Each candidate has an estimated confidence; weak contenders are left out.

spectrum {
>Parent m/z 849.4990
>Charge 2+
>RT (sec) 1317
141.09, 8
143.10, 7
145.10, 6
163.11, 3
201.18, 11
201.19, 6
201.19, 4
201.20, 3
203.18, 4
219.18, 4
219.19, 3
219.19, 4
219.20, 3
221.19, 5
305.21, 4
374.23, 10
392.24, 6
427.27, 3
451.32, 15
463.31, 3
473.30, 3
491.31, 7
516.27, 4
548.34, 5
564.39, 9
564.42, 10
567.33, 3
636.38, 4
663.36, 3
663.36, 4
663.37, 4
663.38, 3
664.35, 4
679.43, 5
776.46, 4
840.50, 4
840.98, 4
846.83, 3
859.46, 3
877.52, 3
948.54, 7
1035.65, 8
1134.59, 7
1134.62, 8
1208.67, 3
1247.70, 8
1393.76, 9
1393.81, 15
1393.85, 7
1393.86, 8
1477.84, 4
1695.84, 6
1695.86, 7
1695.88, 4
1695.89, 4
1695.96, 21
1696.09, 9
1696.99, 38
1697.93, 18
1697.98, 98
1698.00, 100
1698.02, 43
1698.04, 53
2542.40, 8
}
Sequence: [iTRAQ8plex]-SVGDLTAADLK[iTRAQ8plex] (0.90)
PTMs: an iTRAQ 8-plex tag on the N-terminus and an iTRAQ 8-plex tag on K11 | Precursor mass error: +0.8 ppm | Backbone bonds with an ion: 9 of 10 | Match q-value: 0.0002 | Residues the ladder does not order: T6-A7
Peak annotations: 305.21 = intact tag; 392.24 = b1; 451.32 = y1; 463.31 = a2; 473.30 = b2-H2O; 491.31 = b2; 548.34 = b3; 567.33 = y8-NH3^2; 663.36 = b4; 679.43 = y3; 776.46 = b5; 840.50 = precursor-H2O^2; 840.98 = precursor-NH3^2; 948.54 = b7; 1035.65 = y7; 1134.59 = b9; 1247.70 = b10; 1698.00 = precursor

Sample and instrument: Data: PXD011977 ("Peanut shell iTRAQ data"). The biological source of the sample is Arachis hypogaea. Conditions of this sample: run type: fraction series; material: shell; extract: high-pH reversed-phase peptide fraction; itraq channels: mixed treatment conditions. The digest was prepared with trypsin. Instrument for these spectra: TripleTOF 5600.